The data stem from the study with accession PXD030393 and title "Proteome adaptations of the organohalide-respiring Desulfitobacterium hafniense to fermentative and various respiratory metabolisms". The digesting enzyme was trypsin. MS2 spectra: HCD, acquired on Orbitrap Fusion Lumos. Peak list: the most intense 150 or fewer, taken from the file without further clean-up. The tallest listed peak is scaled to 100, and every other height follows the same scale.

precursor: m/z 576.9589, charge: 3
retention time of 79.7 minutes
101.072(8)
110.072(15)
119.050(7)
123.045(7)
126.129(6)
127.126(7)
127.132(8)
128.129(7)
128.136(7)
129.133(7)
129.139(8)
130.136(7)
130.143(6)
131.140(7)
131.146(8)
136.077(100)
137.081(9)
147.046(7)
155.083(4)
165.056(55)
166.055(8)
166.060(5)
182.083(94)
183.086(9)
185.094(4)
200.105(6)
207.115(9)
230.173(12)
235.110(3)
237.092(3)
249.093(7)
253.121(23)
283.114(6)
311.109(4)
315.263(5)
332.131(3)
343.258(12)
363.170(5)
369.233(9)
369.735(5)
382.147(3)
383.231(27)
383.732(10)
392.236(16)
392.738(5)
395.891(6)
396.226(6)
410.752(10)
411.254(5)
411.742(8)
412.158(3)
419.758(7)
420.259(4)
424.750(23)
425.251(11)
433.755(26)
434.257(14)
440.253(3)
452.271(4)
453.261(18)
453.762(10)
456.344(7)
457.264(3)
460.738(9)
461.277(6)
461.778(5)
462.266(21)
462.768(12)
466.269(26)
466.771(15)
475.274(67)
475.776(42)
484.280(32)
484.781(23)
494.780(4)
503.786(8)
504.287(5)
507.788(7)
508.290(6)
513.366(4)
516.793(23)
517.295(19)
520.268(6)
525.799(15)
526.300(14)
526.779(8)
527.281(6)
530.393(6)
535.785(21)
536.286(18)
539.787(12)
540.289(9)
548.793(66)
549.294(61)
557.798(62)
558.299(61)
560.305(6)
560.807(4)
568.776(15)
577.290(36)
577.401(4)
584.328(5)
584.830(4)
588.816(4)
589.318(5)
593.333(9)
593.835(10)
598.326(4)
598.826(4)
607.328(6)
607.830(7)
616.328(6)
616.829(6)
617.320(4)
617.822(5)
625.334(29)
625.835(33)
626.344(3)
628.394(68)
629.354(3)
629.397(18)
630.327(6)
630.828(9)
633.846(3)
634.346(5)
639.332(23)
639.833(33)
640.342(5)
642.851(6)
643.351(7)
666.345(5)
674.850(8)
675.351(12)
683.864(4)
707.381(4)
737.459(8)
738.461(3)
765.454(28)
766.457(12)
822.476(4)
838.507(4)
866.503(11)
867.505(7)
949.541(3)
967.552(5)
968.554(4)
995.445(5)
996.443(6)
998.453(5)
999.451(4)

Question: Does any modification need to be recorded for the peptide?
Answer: Reportable modification: yes; a TMT 6/10/11-plex tag on the N-terminus and oxidation on M8.

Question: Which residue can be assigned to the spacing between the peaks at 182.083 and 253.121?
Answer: The peaks are 71.038 apart, matching alanine (A) with residue mass 71.037.

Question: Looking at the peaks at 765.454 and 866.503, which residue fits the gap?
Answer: A gap of 101.049 fits threonine (T), residue mass 101.048.

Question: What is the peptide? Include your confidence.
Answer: (+229.16)-IIGDHTTM(+15.99)YAQAY
Reliability: firm, 99%

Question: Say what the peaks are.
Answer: Q immonium (101.07) | H immonium (110.07) | reporter ion (126.13) | reporter ion (127.13) | reporter ion (127.13) | reporter ion (128.13) | reporter ion (128.14) | reporter ion (129.13) | reporter ion (129.14) | reporter ion (130.14) | reporter ion (130.14) | reporter ion (131.14) | reporter ion (131.15) | Y immonium (136.08) | Y immonium isotope (137.08) | y1 (182.08) | y1 isotope (183.09) | int(AQ) (200.11) | cleaved tag (230.17) | y2-H2O (235.11) | int(TM(+15.99)) (249.09) | y2 (253.12) | int(M(+15.99)Y-CO) (283.11) | int(M(+15.99)Y) (311.11) | a1 (315.26) | b1 (343.26) | y3-H2O (363.17) | int(M(+15.99)YA) (382.15) | b5 2+ (383.23) | b5 2+ isotope (383.73) | int(TM(+15.99)Y) (412.16) | b6-H2O 2+ (424.75) | b6-H2O 2+ isotope (425.25) | b6 2+ (433.76) | b6 2+ isotope (434.26) | b2 (456.34) | b7-H2O 2+ (475.27) | b7-H2O 2+ isotope (475.78) | b7 2+ (484.28) | b7 2+ isotope (484.78) | b3 (513.37) | b8-H2O 2+ (548.79) | b8-H2O 2+ isotope (549.29) | b8 2+ (557.80) | b8 2+ isotope (558.30) | b4 (628.39) | b4 isotope (629.40) | b9-H2O 2+ (630.33) | b9-H2O 2+ isotope (630.83) | b9 2+ (639.33) | b9 2+ isotope (639.83) | b10 2+ (674.85) | b10 2+ isotope (675.35) | a5 (737.46) | a5 isotope (738.46) | b5 (765.45) | b5 isotope (766.46) | a6 (838.51) | b6 (866.50) | b6 isotope (867.51) | b7-H2O (949.54) | b7 (967.55) | b7 isotope (968.55)

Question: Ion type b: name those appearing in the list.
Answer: b1, b2, b3, b4, b5, b6, b7, b8, b9 and b10.

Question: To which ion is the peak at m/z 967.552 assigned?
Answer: You are looking at b7 at m/z 967.552, which corresponds to the first 7 residues (IIGDHTT), charge 1+.

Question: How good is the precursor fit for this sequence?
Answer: The calculated m/z comes out at 576.9537, for an error of +9.1 ppm.